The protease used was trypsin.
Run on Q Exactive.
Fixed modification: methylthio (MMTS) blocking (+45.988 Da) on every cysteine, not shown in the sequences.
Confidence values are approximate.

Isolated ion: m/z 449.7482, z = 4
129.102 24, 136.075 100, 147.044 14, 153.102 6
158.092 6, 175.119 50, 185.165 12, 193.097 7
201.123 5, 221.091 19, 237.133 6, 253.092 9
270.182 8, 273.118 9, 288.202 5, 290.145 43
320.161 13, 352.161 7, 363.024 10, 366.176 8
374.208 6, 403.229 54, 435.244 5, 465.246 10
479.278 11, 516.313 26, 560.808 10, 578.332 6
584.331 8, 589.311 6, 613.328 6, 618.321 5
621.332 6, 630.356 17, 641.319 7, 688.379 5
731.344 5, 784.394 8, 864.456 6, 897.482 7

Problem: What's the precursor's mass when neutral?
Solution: The m/z less the proton mass (1.00728), all multiplied by 4, is 1794.964 Da.

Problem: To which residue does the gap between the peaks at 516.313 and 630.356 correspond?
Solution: The two peaks differ by 114.043; this matches asparagine (N), residue mass 114.043.

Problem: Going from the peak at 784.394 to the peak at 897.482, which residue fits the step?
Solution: Peak-to-peak difference 113.088; matches leucine or isoleucine (L/I), residue mass 113.084.

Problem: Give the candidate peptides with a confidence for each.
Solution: YGVIVHDIATPNLIDR
ID confidence: near certain

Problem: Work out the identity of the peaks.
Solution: 175.119 y1 +R | 290.145 y2 +D | 403.229 y3 +I | 516.313 y4 +L | 630.356 y5 +N | 221.091 b2 +YG | 320.161 b3 +V | 784.394 b7 | 897.482 b8 +I | 158.092 y1-17 | 273.118 y2-17 | 613.328 y5-17 | 193.097 a2 | 237.133 internal VH | 253.092 internal HD | 270.182 internal GVI | 352.161 internal VHD | 366.176 internal HDI | 465.246 internal IVHD | 136.075 immonium Y

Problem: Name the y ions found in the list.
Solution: y1, y2, y3, y4 and y5.

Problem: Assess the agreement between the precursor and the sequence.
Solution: The mass error is +0.5 ppm, as the calculated m/z is 449.7480.

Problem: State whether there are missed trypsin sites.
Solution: No site was missed.